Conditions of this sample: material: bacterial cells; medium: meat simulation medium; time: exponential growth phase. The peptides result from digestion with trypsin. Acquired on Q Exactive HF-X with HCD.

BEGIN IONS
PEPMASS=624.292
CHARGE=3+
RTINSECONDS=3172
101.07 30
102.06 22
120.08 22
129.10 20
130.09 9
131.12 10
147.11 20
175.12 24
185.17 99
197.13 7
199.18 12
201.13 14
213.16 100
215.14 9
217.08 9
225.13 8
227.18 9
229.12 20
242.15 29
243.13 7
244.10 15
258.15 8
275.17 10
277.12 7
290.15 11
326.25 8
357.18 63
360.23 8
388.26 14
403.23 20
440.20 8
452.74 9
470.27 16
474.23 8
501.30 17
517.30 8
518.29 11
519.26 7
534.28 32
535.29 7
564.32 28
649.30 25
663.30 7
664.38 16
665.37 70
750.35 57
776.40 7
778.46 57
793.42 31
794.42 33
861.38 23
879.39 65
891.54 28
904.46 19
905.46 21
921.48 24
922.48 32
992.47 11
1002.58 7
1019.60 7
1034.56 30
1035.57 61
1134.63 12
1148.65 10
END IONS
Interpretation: TDKEFEEIETDMLDR
Estimated confidence: 99%
Alternative assignments: -
PTMs: none
Chemical formula: C78H123N19O32S
Matched intensity: 23%
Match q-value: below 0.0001
Measured neutral mass: 1869.854 Da
Order taken from the database: T1-D2, K3-E4, F5-E7
Fragment matches: y1 at 175.12, y2 at 290.15, y3 at 403.23, y4 at 534.28, y5 at 649.30, y6 at 750.35, y7 at 879.39, b2 at 217.08, b4 at 474.23, b7(2+) at 440.20, b8 at 992.47, y7-H2O at 861.38, imm. E at 102.06, imm. F at 120.08
Further peaks fit a co-eluting peptide: VLLQEFELQK, 2+, precursor 623.86. Ions: y1 at 147.11, b2 at 213.16, y2 at 275.17, b3 at 326.25, y3 at 388.26, y4 at 517.30, y6 at 793.42, y7 at 921.48, y8 at 1034.56